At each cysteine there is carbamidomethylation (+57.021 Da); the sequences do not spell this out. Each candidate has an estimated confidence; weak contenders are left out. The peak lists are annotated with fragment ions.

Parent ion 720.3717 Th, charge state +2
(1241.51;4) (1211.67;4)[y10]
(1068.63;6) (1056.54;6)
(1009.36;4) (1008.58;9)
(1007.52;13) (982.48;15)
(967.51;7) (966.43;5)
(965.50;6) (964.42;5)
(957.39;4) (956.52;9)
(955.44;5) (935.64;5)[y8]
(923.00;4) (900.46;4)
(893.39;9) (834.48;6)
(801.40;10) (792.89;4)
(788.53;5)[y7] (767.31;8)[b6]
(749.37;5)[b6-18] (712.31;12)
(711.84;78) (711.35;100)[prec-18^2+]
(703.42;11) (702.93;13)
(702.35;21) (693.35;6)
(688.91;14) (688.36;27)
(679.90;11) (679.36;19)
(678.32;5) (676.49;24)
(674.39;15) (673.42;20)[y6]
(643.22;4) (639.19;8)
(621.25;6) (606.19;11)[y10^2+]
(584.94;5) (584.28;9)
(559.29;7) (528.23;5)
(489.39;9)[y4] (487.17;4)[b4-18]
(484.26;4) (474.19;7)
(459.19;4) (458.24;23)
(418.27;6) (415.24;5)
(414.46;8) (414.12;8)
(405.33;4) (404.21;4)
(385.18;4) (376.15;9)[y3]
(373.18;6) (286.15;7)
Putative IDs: {"EVEM(+15.99)FDLALTKK": "99%"}
Mods: oxidation on M4
Mass error: -6.2 ppm
Intensity explained: 25%
Cleavages seen: 6 of 11
Protein's organism: Prymnesium parvum
Observed mass: 1438.729 Da

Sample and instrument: Derived from Prymnesium parvum. Experimental condition: strain: 12B1; material: lyophilized cell pellet; extract: tryptic peptides (urea/SDS lysate). Proteins were subjected to digestion with trypsin. How were the spectra acquired? On Orbitrap Fusion, using CID. Expect fragment mass errors of up to 0.5 m/z.